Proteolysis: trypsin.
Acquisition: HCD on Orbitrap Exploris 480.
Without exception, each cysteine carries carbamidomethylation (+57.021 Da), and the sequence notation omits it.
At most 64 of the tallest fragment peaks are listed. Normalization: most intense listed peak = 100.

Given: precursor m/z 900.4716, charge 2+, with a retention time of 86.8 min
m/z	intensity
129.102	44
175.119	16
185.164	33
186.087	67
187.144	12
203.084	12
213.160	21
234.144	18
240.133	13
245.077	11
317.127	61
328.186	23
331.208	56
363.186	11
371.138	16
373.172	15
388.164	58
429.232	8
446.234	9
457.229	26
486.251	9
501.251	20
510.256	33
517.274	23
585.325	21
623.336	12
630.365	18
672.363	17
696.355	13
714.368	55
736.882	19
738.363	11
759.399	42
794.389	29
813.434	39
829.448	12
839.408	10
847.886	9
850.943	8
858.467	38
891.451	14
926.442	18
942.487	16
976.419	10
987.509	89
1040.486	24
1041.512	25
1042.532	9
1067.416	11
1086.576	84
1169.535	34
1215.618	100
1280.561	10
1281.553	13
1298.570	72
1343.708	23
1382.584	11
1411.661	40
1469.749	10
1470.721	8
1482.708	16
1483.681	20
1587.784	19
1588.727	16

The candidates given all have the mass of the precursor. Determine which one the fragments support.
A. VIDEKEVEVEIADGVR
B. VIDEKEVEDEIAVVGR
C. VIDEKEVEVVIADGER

A fits best. Ion types: b and y; matched: 23 for A, 20 for B and 19 for C.

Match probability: 99%
Identified fragments: 175.119: y1; 185.164: a2; 213.160: b2; 245.077: int DE; 328.186: b3; 331.208: y3; 373.172: int DEK; 429.232: a4; 446.234: y4; 457.229: b4; 486.251: int IDEK; 517.274: y5; 585.325: b5; 672.363: y12^2; 696.355: b6-H2O; 714.368: b6; 736.882: y13^2; 759.399: y7; 794.389: y14^2; 813.434: b7; 850.943: y15^2; 858.467: y8; 942.487: b8; 987.509: y9; 1086.576: y10; 1215.618: y11; 1343.708: y12; 1469.749: b13; 1587.784: y14